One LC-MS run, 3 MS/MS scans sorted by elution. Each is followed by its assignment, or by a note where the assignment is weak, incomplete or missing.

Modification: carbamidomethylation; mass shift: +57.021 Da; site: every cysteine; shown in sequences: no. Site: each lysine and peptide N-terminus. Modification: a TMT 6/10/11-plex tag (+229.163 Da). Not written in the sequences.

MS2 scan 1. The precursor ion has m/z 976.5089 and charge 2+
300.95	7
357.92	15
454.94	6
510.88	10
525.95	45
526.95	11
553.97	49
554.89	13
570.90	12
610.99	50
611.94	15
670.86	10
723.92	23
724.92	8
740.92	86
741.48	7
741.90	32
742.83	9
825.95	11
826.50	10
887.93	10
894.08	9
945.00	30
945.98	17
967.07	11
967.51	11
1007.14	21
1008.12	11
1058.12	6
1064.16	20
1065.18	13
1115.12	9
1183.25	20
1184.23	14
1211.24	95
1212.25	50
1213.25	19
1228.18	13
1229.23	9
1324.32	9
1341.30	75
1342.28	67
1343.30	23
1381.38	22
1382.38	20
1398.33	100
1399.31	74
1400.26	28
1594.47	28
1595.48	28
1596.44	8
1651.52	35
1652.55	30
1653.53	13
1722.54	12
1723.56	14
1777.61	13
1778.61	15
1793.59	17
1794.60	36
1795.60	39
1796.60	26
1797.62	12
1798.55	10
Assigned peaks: {"y5+": 570.90, "y7+ +P(+15.99)G": 740.92, "y8+ +F": 887.93, "y9+ +G": 945.00, "y10+ +L": 1058.12, "y11+ +G": 1115.12, "y12+ +P(+15.99)": 1228.18, "y13+ +P(+15.99)": 1341.30, "y13++": 670.86, "y14+ +G": 1398.33, "y16+ +PV": 1594.47, "y17+ +G": 1651.52, "y17++": 825.95, "b1+ +A": 300.95, "b2+ +G": 357.92, "b3+ +P": 454.94, "b4+ +V": 553.97, "b5+ +G": 610.99, "b8+ +P(+15.99)P(+15.99)G": 894.08, "b9+ +L": 1007.14, "b10+ +G": 1064.16, "b11+ +F": 1211.24, "b12+ +P(+15.99)": 1324.32, "b13+ +G": 1381.38, "b17+": 1777.61, "a4+": 525.95, "b6+ or y7-NH3+": 723.92, "precursor-H2O++": 967.07, "b4+ M+1": 554.89, "b5+ M+1": 611.94, "y9+ M+1": 945.98, "b9+ M+1": 1008.12, "b10+ M+1": 1065.18, "b11+ M+1": 1212.25, "y12+ M+1": 1229.23, "y13+ M+1": 1342.28, "b13+ M+1": 1382.38, "y14+ M+1": 1399.31, "y16+ M+1": 1595.48, "y17+ M+1": 1652.55, "b17+ M+1": 1778.61}
Top hit: AGPVGP(+15.99)P(+15.99)GLGFP(+15.99)GPP(+15.99)GER (likely, 70%)

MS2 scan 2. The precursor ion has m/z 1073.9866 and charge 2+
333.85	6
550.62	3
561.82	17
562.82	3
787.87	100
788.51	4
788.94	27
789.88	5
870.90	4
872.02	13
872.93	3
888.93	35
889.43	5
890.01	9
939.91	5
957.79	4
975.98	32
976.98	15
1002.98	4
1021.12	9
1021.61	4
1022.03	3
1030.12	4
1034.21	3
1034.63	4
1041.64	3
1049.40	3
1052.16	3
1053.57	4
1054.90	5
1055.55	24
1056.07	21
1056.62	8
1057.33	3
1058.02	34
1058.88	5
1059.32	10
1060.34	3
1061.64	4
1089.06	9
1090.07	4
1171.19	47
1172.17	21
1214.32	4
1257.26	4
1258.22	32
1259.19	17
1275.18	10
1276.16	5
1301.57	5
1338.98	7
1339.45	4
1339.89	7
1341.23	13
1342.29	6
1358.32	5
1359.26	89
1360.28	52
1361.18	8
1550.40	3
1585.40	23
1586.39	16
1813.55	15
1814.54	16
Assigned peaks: {"y3+ +PMS": 333.85, "y5+ +PM": 561.82, "y7+ +PE": 787.87, "y8+ +T": 888.93, "y9+ +S": 975.98, "y10+ +L": 1089.06, "y11+ +W": 1275.18, "b5+": 872.02, "b6+ +W": 1058.02, "b7+ +L": 1171.19, "b8+ +S": 1258.22, "b9+ +T": 1359.26, "b11+ +PE": 1585.40, "b13+ +PM": 1813.55, "y11-H2O+": 1257.26, "b9-H2O+": 1341.23, "a6+": 1030.12, "y5+ M+1": 562.82, "b5+ M+1": 872.93, "y9+ M+1": 976.98, "b6+ M+1": 1058.88, "y10+ M+1": 1090.07, "b7+ M+1": 1172.17, "b8+ M+1": 1259.19, "y11+ M+1": 1276.16, "b9+ M+1": 1360.28, "b11+ M+1": 1586.39, "b13+ M+1": 1814.54}
Top hit: NDYSYWLSTPEPMPMS (very likely, 85%)

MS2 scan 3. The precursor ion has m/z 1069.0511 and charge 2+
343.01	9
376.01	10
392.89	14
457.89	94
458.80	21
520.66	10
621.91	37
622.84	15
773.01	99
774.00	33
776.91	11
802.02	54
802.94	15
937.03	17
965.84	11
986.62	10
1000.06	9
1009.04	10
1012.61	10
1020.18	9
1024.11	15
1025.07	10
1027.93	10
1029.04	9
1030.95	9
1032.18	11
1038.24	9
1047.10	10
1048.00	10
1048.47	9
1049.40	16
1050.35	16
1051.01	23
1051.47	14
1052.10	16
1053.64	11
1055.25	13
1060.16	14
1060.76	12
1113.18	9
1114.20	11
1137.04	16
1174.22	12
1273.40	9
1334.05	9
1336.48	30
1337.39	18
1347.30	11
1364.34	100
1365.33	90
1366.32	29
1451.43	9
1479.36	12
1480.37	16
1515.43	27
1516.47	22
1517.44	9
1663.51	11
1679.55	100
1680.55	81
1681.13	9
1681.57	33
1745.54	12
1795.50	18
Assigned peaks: {"y3+ +AFR": 392.89, "y5+ +ND": 621.91, "y8+ +SID": 937.03, "y9+ +S": 1024.11, "y12+ +NLI": 1364.34, "y13+ +N(+0.98)": 1479.36, "y15+ +LS": 1679.55, "b1+ +I": 343.01, "b2+ +D": 457.89, "b5+ +LSN(+0.98)": 773.01, "b7+ +NL": 1000.06, "b8+ +I": 1113.18, "b12+": 1515.43, "y12-NH3+": 1347.30, "b2+ M+1": 458.80, "y5+ M+1": 622.84, "b5+ M+1": 774.00, "y9+ M+1": 1025.07, "y12+ M+1": 1365.33, "b12+ M+1": 1516.47, "y15+ M+1": 1680.55}
Top hit: IDLSN(+0.98)NLISSIDNDAFR (very likely, 95%)

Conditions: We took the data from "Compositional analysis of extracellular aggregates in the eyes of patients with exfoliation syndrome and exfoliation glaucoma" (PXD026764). Sample from Homo sapiens. Lens capsule and aqueous humor from cataract surgery patients with exfoliation syndrome or exfoliation glaucoma were compared with cataract controls using TMT proteomics. The aim was to define the composition of exfoliation material and find biomarkers. Digested with trypsin. Recorded with CID fragmentation (instrument: Orbitrap Fusion). Low-resolution MS/MS; allow 0.5 m/z on fragment masses.